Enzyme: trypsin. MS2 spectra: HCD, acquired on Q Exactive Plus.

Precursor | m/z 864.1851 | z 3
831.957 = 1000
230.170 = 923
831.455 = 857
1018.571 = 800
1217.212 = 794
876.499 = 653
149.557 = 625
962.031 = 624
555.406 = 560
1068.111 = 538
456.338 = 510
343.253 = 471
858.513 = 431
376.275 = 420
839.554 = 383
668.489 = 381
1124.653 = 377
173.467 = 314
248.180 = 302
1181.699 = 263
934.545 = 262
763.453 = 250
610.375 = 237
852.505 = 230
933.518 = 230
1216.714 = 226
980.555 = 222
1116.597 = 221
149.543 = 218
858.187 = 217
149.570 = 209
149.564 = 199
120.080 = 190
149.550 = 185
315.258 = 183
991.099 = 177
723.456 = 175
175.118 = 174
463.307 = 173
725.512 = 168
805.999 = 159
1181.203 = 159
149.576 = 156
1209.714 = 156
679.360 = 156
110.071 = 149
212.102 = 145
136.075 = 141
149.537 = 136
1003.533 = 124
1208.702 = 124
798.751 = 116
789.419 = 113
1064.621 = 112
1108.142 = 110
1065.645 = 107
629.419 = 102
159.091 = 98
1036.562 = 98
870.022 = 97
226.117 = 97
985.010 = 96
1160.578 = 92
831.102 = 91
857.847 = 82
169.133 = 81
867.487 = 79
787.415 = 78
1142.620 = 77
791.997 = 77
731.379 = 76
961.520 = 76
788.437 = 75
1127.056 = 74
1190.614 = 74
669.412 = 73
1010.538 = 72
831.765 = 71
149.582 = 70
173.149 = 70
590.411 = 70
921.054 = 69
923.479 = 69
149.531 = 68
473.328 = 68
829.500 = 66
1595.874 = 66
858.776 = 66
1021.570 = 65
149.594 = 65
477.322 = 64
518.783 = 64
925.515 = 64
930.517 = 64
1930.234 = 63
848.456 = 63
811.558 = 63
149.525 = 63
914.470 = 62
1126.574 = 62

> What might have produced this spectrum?
[+229.1629]-LLVLGNPESTK[+229.1629]QELFSK[+229.1629], 0.99

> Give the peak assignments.
120.08 -> Imm-F, 212.10 -> internal NP, 230.17 -> tag ion, 315.26 -> a1, 343.25 -> b1, 376.28 -> y1, 456.34 -> b2, 463.31 -> y2, 555.41 -> b3, 610.38 -> y3, 668.49 -> b4, 669.41 -> y7++, 723.46 -> y4, 725.51 -> b5, 763.45 -> y9++, 806.00 -> b11++, 811.56 -> a6, 839.55 -> b6, 852.51 -> y5, 858.19 -> precursor-H2O+++, 858.51 -> precursor-NH3+++, 867.49 -> y11-H2O++, 870.02 -> b12++, 876.50 -> y11++, 933.52 -> y12++, 934.55 -> b13++, 962.03 -> y13++, 980.56 -> y6, 991.10 -> b14++, 1018.57 -> y14++, 1064.62 -> b15++, 1065.65 -> b8, 1068.11 -> y15++, 1108.14 -> b16++, 1124.65 -> y16++

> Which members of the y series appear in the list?
y1, y2, y3, y4, y5, y6, y7, y9, y11, y12, y13, y14, y15 and y16.

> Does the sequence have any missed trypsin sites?
The enzyme failed to cut after K11, giving a count of 1.